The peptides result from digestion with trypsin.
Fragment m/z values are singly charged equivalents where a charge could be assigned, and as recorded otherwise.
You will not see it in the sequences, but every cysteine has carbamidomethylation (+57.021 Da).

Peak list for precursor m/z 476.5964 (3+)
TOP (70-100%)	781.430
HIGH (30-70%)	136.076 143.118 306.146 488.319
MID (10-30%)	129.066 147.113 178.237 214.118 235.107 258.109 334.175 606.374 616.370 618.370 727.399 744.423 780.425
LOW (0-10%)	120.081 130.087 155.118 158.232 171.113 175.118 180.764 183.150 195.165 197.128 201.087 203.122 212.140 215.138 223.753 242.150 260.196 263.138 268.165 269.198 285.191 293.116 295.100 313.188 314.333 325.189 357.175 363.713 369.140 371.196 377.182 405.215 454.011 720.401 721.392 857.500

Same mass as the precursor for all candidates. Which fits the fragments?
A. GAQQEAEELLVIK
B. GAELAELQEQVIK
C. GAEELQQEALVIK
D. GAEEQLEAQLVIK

B, GAELAELQEQVIK. Ion matches (b and y): 3 for A, 8 for B, 4 for C and 4 for D.

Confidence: 0.99
Identified fragments:
147.113 y(1)+
260.196 y(2)+
616.370 y(5)+
744.423 y(6)+
857.500 y(7)+
129.066 b(2)+
258.109 b(3)+
371.196 b(4)+
130.087 y(1)-NH3+
727.399 y(6)-NH3+
363.713 y(6)-H2O++
357.175 internal-EQV